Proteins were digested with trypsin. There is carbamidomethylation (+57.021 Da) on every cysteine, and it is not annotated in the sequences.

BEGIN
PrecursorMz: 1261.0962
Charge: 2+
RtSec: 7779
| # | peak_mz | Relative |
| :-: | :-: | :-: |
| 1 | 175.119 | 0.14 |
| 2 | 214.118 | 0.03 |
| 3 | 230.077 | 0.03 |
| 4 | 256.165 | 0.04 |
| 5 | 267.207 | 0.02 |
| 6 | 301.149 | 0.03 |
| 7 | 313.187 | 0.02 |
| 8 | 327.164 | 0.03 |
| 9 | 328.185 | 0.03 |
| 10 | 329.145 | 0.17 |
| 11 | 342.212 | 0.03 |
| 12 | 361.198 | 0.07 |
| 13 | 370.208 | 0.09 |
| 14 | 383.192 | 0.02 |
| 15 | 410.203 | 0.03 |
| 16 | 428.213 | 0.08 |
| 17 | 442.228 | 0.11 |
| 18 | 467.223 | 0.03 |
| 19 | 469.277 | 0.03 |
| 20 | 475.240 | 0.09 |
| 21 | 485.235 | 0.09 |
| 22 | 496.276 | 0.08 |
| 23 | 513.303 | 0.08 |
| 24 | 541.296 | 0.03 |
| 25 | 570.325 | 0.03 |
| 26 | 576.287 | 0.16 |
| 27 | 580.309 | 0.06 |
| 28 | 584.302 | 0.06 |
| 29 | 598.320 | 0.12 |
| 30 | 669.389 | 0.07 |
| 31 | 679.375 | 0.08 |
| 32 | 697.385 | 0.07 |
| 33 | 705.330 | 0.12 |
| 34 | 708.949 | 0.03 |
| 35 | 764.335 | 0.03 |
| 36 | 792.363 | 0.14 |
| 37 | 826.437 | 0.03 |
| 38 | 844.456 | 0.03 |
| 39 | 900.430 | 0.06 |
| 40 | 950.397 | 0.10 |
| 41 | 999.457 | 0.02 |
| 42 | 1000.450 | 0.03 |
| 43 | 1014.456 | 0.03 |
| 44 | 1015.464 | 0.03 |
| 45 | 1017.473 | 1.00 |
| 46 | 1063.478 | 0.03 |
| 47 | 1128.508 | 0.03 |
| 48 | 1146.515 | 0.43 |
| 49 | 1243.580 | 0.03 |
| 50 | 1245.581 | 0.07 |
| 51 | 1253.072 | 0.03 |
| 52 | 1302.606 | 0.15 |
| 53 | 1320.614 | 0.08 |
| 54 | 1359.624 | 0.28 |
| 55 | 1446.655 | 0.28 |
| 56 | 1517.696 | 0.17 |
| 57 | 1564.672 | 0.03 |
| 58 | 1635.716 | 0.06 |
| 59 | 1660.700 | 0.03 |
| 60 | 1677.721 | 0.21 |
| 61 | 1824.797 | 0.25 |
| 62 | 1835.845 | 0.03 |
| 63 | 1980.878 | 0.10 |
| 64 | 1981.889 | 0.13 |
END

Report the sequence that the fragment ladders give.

Precursor (2+) at m/z 1261.0962: neutral mass 2520.178 Da.

With water plus a proton (19.018) as the starting point, the y ladder from the C-terminus reads:
y1 175.119: +156.101 = R
y2 361.198: +186.079 = W
y3 475.240: +114.042 = N
y4 576.287: +101.047 = T
y5 705.330: +129.043 = E
y6 792.363: +87.033 = S
y8 1017.473: +225.110 = a mass that would fit P + Q
y9 1146.515: +129.042 = E
y10 1245.581: +99.066 = V
y11 1302.606: +57.025 = G
y12 1359.624: +57.018 = G
y13 1446.655: +87.031 = S
y14 1517.696: +71.041 = A
y15 1677.721: +160.025 = C(+57.02)
y16 1824.797: +147.076 = F
y18 1980.878: +156.081 = a mass that would fit G + V
Last y -> MH+ (whole peptide): 540.31 = a stretch that the mass alone does not identify

b ions: N-terminus first, starting mass one proton (1.007):
b 328.185: +327.178 = a stretch that the mass alone does not identify
b 442.228: +114.043 = tentatively N, or G + G
b 541.296: +99.068 = V
b 598.320: +57.024 = G
b 697.385: +99.065 = V
b 844.456: +147.071 = F

Partial sequence: {327.178}{114.043}VGVFCASGGVE{225.110}SETNWR.

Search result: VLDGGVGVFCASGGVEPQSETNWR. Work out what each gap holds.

Gap 327.178 -> VLD (327.179)
Gap 114.043 -> GG (114.043)
Gap 225.110 -> PQ (225.111)
The peptide's calculated mass is 2520.170 Da.

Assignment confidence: firm
Fragment assignments: 175.12 y(1), 214.12 int(GGV), 230.08 int(DGG), 256.17 int(VGV), 301.15 int(SGGV), 313.19 int(GVGV), 328.19 b(3), 329.15 int(DGGV), 361.20 y(2), 383.19 int(GVEP), 442.23 b(5), 475.24 y(3), 513.30 a(6), 541.30 b(6), 570.33 a(7), 576.29 y(4), 580.31 b(7)-18, 598.32 b(7), 669.39 a(8), 679.38 b(8)-18, 697.39 b(8), 705.33 y(5), 792.36 y(6), 826.44 b(9)-18, 844.46 b(9), 999.46 y(8)-18, 1000.45 y(8)-17, 1017.47 y(8), 1128.51 y(9)-18, 1146.52 y(9), 1245.58 y(10), 1302.61 y(11), 1359.62 y(12), 1446.66 y(13), 1517.70 y(14), 1660.70 y(15)-17, 1677.72 y(15), 1824.80 y(16), 1980.88 y(18), 1981.89 y(18) 13C